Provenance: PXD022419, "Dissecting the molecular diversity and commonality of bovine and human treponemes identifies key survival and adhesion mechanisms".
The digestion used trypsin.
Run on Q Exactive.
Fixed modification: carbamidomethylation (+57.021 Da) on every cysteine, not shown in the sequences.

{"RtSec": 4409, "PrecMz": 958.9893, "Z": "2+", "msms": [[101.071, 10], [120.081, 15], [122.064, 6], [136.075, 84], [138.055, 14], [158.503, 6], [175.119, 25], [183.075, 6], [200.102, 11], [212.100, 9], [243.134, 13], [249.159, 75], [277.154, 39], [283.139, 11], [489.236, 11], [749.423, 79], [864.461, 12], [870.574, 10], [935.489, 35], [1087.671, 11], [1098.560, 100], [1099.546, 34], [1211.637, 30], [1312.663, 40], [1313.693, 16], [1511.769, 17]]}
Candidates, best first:
  YLEAQTIYADALNIYR: secure
PTMs: none
Error: -2.0 ppm
Intensity explained: 74%
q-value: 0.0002
Residues whose order the peaks leave open: Y1-L2, A4-T6, A11-Y15
Peak annotations:
175.119	y1 +R
749.423	y6
864.461	y7 +D
935.489	y8 +A
1098.560	y9 +Y
1211.637	y10 +I
1511.769	y13 +AQT
277.154	b2 +YL
249.159	a2
200.102	internal AQ
243.134	internal LE
101.071	imm(Q)
136.075	imm(Y)